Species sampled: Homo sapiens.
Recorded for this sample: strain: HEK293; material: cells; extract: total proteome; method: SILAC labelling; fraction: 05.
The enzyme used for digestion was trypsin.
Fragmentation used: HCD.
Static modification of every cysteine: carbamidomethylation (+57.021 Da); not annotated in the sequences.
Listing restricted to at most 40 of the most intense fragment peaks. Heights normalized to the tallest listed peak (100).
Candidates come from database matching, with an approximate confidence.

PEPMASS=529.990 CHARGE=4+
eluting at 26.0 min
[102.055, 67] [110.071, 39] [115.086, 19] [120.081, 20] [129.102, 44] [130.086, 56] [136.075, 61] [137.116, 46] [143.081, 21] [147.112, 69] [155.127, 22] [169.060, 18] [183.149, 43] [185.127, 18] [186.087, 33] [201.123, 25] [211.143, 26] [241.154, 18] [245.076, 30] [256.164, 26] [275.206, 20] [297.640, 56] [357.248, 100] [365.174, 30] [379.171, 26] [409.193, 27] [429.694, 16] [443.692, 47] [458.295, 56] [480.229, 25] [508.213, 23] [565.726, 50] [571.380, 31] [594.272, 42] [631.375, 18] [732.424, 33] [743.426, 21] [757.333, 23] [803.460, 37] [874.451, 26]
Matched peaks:
147.112 y1
357.248 y3
458.295 y4
571.380 y5
743.426 y7
409.193 b3
480.229 b4
594.272 b5
297.640 b5²⁺
757.333 b6
379.171 b6²⁺
443.692 b7²⁺
508.213 b8²⁺
565.726 b9²⁺
129.102 y1-H2O
130.086 y1-NH3
183.149 internal PI-CO
186.087 internal AN
211.143 internal PI
245.076 internal ED
102.055 immonium E
110.071 immonium H
136.075 immonium Y
Top candidate: RDHANYEEDEN[+0.9840]GDITPIK
Estimated confidence: 0.98
Share of listed intensity explained: 71%
Protein match: M-phase phosphoprotein 6 (MPHOSPH6, Q99547)
Residues: 133-150
Precursor neutral mass: 2115.931 Da
Residues whose order the peaks leave open: R1-H3, E10-N11, G12-D13, P16-I17